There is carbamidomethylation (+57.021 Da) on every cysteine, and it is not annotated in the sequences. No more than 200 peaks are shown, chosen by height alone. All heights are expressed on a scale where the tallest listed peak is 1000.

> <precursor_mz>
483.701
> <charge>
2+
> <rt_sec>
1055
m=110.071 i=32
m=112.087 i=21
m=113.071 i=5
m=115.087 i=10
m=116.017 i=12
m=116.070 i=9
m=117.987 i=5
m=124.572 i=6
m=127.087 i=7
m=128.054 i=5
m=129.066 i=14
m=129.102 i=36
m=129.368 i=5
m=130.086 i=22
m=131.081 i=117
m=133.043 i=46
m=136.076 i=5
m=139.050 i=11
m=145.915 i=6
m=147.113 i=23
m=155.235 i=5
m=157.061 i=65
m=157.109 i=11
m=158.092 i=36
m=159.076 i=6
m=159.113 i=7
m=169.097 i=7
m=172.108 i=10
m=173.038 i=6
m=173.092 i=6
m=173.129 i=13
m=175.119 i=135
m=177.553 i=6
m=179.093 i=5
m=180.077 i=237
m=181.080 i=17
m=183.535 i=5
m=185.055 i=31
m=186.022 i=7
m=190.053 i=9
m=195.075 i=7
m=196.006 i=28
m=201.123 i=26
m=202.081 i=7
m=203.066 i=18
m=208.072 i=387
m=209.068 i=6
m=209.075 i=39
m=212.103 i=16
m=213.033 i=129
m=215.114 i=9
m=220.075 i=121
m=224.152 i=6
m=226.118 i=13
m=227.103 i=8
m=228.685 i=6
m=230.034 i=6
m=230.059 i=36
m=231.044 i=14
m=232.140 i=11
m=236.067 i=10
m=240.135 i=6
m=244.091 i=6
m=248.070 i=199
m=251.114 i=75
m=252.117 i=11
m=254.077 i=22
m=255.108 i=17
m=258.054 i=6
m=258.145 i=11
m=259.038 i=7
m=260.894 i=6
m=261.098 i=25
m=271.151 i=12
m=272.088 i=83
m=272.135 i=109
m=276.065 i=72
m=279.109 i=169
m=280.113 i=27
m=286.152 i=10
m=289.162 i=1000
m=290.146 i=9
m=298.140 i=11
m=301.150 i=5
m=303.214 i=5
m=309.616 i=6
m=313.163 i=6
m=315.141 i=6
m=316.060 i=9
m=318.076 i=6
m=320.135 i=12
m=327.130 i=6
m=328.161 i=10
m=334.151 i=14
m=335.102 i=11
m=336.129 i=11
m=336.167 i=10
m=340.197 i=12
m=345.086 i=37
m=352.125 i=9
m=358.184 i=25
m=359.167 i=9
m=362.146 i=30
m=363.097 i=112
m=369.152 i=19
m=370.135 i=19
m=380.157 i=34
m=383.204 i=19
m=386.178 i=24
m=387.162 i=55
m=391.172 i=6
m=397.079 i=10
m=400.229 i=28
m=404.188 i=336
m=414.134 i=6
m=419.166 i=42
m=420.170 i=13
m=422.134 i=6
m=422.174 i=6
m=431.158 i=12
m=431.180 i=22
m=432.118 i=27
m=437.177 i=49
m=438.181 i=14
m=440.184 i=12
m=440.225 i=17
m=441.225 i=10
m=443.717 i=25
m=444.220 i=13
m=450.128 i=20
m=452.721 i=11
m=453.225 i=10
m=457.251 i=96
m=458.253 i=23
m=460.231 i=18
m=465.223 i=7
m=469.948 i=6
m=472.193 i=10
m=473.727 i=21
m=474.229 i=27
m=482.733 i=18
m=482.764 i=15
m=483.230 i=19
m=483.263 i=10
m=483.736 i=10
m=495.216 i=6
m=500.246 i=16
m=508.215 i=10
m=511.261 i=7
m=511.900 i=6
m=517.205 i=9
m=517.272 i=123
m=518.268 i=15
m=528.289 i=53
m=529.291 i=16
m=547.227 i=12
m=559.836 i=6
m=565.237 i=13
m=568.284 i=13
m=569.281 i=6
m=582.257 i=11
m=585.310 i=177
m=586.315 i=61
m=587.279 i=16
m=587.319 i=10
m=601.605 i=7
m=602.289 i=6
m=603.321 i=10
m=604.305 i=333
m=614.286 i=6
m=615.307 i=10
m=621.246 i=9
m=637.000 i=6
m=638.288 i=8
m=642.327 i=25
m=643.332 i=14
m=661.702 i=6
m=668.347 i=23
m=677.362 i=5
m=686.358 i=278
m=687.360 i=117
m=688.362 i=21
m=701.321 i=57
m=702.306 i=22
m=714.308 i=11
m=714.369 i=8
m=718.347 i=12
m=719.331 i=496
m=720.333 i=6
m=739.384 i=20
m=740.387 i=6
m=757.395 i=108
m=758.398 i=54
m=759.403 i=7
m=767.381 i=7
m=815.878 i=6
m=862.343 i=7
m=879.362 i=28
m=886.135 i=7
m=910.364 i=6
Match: SCDSLN[+0.9840]NR
Match confidence: 99%
Chemical formula: C35H59N13O17S
Protein: Thrombospondin-1 (THBS1, P07996)
Measured neutral mass: 965.387 Da
Peak identities: 112.087 = immonium R-NH3; 133.043 = immonium C(cam); 157.109 = y1-H2O+; 158.092 = y1-NH3+; 173.129 = internal SL-CO; 175.119 = y1+; 185.055 = internal DS-H2O; 201.123 = internal SL; 203.066 = internal DS; 220.075 = a2+; 230.059 = b2-H2O+; 248.070 = b2+; 271.151 = y2-H2O+; 272.135 = y2-NH3+; 276.065 = internal CD; 289.162 = y2+; 335.102 = a3+; 345.086 = b3-H2O+; 363.097 = b3+; 386.178 = y3-H2O+; 387.162 = y3-NH3+; 404.188 = y3+; 422.134 = a4+; 431.180 = y7-H2O++; 432.118 = b4-H2O+; 440.184 = y7++; 450.128 = b4+; 500.246 = y4-NH3+; 517.272 = y4+; 587.279 = y5-NH3+; 604.305 = y5+; 701.321 = y6-H2O+; 702.306 = y6-NH3+; 719.331 = y6+; 720.333 = y6+ 13C; 862.343 = y7-NH3+; 879.362 = y7+

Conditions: Sample origin: Homo sapiens. Conditions of this sample: clinical group: histologically normal; time: adult; material: platelets; extract: SDS-PAGE gel protein fractionation; method: gel fractionation, LTQ Orbitrap Elite; fraction: 03. The digest was prepared with trypsin. Dissociation method: HCD.